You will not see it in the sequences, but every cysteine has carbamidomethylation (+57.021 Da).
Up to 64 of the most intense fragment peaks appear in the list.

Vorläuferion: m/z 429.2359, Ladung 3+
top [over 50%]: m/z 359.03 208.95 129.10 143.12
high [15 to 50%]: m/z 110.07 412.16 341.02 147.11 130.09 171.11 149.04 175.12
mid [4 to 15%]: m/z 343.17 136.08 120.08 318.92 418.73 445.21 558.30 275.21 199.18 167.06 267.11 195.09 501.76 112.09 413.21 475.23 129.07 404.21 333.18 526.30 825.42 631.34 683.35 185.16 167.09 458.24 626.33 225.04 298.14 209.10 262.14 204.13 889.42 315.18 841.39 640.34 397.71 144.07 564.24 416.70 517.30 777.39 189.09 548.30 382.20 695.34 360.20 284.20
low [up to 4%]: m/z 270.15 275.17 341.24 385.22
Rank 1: AVLLGHM(+15.99)SADKK - confident, 99%
Molecular formula: C55H96N16O17S | Intensity explained: 38% | Protein's organism: Dehalobacter restrictus | Order taken from the database: A1-V2, A9-D10
What each peak is: 147.11 is y1, 275.21 is y2, 548.30 is y5, 695.34 is y6, 416.70 is y7^2+, 889.42 is y8, 445.21 is y8^2+, 501.76 is y9^2+, 558.30 is y10^2+, 171.11 is b2, 284.20 is b3, 825.42 is b8, 413.21 is b8^2+, 129.10 is y1-18, 130.09 is y1-17, 631.34 is y6-64, 526.30 is y10-64^2+, 404.21 is b8-18^2+, 143.12 is a2, 110.07 is imm H

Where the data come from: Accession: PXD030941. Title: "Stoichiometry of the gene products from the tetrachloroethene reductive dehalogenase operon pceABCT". Sample: Dehalobacter restrictus. Proteins were cut into peptides with trypsin. Instrument: Orbitrap Exploris 480, HCD.